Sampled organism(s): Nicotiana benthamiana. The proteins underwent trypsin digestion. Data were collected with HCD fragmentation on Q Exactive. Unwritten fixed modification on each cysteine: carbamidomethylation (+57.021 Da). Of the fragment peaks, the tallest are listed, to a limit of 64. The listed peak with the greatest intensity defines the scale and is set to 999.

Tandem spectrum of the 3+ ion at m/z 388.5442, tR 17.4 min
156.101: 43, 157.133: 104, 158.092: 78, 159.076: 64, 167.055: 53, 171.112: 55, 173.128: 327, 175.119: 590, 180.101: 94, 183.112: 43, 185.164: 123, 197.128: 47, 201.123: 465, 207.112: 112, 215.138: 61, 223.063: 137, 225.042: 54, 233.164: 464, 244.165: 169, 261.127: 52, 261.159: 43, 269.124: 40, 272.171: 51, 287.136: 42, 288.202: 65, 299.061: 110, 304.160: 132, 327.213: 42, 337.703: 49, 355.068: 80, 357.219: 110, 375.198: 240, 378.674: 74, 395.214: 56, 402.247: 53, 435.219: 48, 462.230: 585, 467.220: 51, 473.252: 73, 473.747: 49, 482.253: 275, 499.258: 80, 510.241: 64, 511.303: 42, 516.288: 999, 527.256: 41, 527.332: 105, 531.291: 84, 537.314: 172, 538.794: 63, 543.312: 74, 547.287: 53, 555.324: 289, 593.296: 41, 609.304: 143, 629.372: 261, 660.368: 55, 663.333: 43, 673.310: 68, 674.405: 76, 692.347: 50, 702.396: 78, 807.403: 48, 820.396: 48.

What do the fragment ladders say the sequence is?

Precursor at m/z 388.5442 and 3+, hence neutral mass 1162.611 Da.

Here is the y series, read from the C-terminus and starting from water plus a proton (19.018):
y1 175.119: +156.101 = R
y2 304.160: +129.041 = E
y3 375.198: +71.038 = A
y4 462.230: +87.032 = S
y5 609.304: +147.074 = F
y7 807.403: +198.099 = perhaps P + T (order unknown)
Step from the final y ion to the whole peptide (MH+): 356.22 = a stretch of undetermined residues

b series, N-terminal end first, starting from the mass of a proton (1.007):
b2 201.123: +200.116 = perhaps L/I + S, or T + V (order unknown)
b3 357.219: +156.096 = R
b5 555.324: +198.105 = perhaps P + T (order unknown)
b6 702.396: +147.072 = F

That gives {200.116}R{198.105}FSAER; these steps do not settle the rest.

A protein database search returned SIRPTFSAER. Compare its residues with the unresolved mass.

Gap 200.116 -> SI (200.116)
Gap 198.105 -> PT (198.100)
Calculated mass 1162.609 Da; observed 1162.611 Da.

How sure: 0.99
Labelled peaks:
- 158.09: y1-NH3
- 159.08: int SA
- 173.13: a2
- 175.12: y1
- 183.11: b2-H2O
- 201.12: b2
- 287.14: y2-NH3
- 304.16: y2
- 357.22: b3
- 375.20: y3
- 395.21: b7 2+
- 462.23: y4
- 473.25: y8-H2O 2+
- 482.25: y8 2+
- 527.33: a5
- 537.31: b5-H2O
- 538.79: y9 2+
- 555.32: b5
- 609.30: y5
- 702.40: b6
- 807.40: y7